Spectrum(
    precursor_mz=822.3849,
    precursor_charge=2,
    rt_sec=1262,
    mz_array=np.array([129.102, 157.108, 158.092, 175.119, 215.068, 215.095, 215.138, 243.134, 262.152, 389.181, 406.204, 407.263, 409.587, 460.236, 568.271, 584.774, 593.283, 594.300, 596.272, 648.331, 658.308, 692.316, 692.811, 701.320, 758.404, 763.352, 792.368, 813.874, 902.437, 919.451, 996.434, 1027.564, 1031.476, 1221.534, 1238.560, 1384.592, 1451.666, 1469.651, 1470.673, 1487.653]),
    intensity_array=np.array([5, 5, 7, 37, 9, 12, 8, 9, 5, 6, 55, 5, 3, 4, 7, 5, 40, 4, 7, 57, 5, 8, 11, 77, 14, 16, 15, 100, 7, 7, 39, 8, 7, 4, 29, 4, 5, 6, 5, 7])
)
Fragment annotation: 175.12 = y1 +R, 262.15 = y2 +S, 406.20 = y4 +GS, 648.33 = y6 +LE, 763.35 = y7 +D, 919.45 = y8 +R, 460.24 = y8++, 593.28 = y10++ +HE, 701.32 = y12++ +SE, 243.13 = b2 +LE, 596.27 = b5 +SEH, 996.43 = b8 +ERD, 1238.56 = b10 +LE, 1469.65 = b13 +GSS, 157.11 = y1-H2O, 158.09 = y1-NH3, 389.18 = y4-NH3, 902.44 = y8-NH3, 1031.48 = y9-NH3, 584.77 = y10-NH3++, 1384.59 = y12-NH3, 692.32 = y12-H2O++, 692.81 = y12-NH3++, 1221.53 = b10-NH3, 215.14 = a2, 568.27 = a5, 813.87 = parent-NH3++
Proposed peptides: {"LESEHERDLEGSSR": "high"}
PTMs: none; Intensity explained: 85%; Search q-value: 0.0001; Species: Mus musculus; Measured neutral mass: 1642.755 Da; Order taken from the database: L1-E2, S3-E4, L9-E10, G11-S12

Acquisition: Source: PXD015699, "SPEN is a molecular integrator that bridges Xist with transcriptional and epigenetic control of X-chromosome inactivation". Origin (species): Mus musculus. Conditions of this sample: material: nuclear extract; extract: GFP-trap immunoprecipitate. The digest was prepared with trypsin. The peptide ions were fragmented by HCD; the mass spectrometer was Q Exactive HF-X.